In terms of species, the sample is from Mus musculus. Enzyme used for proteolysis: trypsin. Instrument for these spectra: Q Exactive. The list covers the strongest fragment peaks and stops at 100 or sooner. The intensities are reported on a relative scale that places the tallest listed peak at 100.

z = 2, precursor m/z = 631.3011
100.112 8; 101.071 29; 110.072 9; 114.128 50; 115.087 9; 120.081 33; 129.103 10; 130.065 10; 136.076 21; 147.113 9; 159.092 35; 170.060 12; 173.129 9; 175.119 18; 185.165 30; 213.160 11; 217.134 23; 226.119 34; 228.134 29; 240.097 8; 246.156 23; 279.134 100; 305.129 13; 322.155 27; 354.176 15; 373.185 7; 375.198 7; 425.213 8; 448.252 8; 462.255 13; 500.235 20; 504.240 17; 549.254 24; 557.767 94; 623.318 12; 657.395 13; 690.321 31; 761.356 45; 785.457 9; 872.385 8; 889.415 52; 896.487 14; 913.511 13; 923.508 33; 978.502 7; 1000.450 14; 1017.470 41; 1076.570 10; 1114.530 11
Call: FPQQAWEEAR
How sure: almost certain, 99%
Elemental formula: C57H80N16O17
Bond coverage: 9 of 9
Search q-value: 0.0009
Neutral mass: 1260.588 Da
Order not shown by the fragments: none
Peak annotations:
mz,ion
101.071,imm Q
120.081,imm F
159.092,imm W
175.119,y1
217.134,a2
226.119,internal PQ
246.156,y2
354.176,internal PQQ
373.185,b3
375.198,y3
425.213,internal PQQA
500.235,y8-H2O²⁺
504.240,y4
549.254,y9-NH3²⁺
557.767,y9²⁺
690.321,y5
761.356,y6
872.385,y7-NH3
889.415,y7
1000.450,y8-NH3
1017.470,y8
1114.530,y9